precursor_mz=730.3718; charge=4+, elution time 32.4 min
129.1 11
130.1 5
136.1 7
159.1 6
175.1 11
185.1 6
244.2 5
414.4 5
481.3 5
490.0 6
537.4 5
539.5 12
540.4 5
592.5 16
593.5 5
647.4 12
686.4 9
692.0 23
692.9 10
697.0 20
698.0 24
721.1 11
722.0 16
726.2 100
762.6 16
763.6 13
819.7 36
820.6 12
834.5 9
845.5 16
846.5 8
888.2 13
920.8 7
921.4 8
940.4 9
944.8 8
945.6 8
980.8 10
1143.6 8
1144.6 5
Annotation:
y1	175.1
y8²⁺	490.0
y9²⁺	539.5
y12²⁺	697.0
y13²⁺	762.6
y14²⁺	819.7
y15²⁺	888.2
y15³⁺	592.5
y16²⁺	944.8
y17²⁺	980.8
y18³⁺	692.0
b2	244.2
b8	845.5
b11	1143.6
b13²⁺	698.0
y4-H2O	481.3
b9-H2O	940.4
a1	129.1
y11²⁺ or b18³⁺	647.4
b8+i	846.5
b11+i	1144.6
Rank 1: RSATINSDIANHNMVSEVPPERPNIR picked at isotope +1 (low) / RSATINSDIAN(+0.98)HNMVSEVPPERPNIR (very low) / RSATINSDIANHN(+0.98)MVSEVPPERPNIR (very low)
From protein: Pleckstrin homology domain-containing family A member 6 (Plekha6, Q7TQG1); Residues: 9-34; Neutral mass: 2917.458 Da (M+1 peak)

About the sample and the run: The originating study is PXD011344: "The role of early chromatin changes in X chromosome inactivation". The sample comes from Mus musculus. Sample conditions: strain: TX1072 female embryonic stem cell line or derived clone; material: embryonic stem cell nuclear extract; extract: anti-FLAG immunoprecipitation, on-bead digest. Protease for the digest: trypsin. The mass spectrometer used was Orbitrap Fusion, with HCD as the fragmentation method. Fragment tolerance: 0.5 m/z.